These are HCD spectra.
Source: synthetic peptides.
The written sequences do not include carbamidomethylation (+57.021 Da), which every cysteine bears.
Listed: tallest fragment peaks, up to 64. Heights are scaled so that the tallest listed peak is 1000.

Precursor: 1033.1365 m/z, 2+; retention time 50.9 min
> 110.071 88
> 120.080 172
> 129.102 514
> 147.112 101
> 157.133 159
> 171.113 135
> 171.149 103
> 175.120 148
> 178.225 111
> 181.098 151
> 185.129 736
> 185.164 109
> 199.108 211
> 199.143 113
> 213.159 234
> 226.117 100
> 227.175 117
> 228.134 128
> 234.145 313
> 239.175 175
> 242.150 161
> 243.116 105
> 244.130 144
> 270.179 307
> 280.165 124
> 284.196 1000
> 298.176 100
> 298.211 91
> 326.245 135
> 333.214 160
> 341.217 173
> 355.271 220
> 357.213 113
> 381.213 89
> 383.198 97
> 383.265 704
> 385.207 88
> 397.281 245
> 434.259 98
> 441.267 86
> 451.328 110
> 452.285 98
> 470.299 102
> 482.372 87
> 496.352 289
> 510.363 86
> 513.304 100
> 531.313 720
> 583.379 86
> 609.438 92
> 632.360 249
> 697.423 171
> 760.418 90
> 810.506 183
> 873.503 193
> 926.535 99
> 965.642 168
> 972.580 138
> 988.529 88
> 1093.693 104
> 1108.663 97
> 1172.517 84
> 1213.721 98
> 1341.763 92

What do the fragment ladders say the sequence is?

For precursor m/z 1033.1365 and charge 2+: neutral mass 2064.258 Da.

y series, reading in from the C-terminus, initial value water plus a proton (19.018):
y1 147.112: +128.094 = K
y2 234.145: +87.033 = S
y3 333.214: +99.069 = V
y4 434.259: +101.045 = T
y5 531.313: +97.054 = P
y6 632.360: +101.047 = T
y7 760.418: +128.058 = Q
y8 873.503: +113.085 = L/I
y9 972.580: +99.077 = V
y11 1213.721: +241.141 = possibly L/I + Q
Delta (MH+ - last y): 851.54 = unidentified residues

b series, read from the N-terminus, beginning at a proton (1.007):
b2 185.129: +184.122 = possibly A + L/I
b3 284.196: +99.067 = V
b4 383.265: +99.069 = V
b5 496.352: +113.087 = L/I
b6 609.438: +113.086 = L/I
b ion 965.642: +356.204 = unidentified residues
b ion 1093.693: +128.051 = Q

The complement of y 1213.721 lies 243.11 from b 609.438: possibly D + K, or G + W, or R + S
The complement of y 1213.721 lies 113.09 from b 965.642: L/I

Partial sequence: <gap 184.122>VVLL<gap 243.11>LQVLQTPTVSK. Mass does not tell L from I, so L stands for either.

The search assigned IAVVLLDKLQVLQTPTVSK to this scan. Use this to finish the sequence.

Gap 184.122 -> IA (184.121)
Gap 243.11 -> DK (243.122)
Calculated mass 2064.256 Da; observed 2064.258 Da.

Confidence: firm, 99%
Peak identities:
y1-H2O 129.102
y1 147.112
a2 157.133
internal AV 171.113
internal VV-CO 171.149
internal TP-H2O 181.098
b2 185.129
internal VL-CO 185.164
internal TP 199.108
internal VV 199.143
internal VL 213.159
internal LL 227.175
internal QV 228.134
y2 234.145
internal LQ 242.150
internal DK 244.130
internal AVV 270.179
internal PTV-H2O 280.165
b3 284.196
internal PTV 298.176
internal VLL 326.245
y3 333.214
internal LQV 341.217
a4 355.271
internal LDK 357.213
b4 383.265
internal PTVS 385.207
y4 434.259
internal VLLD 441.267
internal LLDK 470.299
b5 496.352
y5-H2O 513.304
y5 531.313
b6 609.438
y6 632.360
y7 760.418
y8 873.503
b9 965.642
y9 972.580
b10 1093.693
y11 1213.721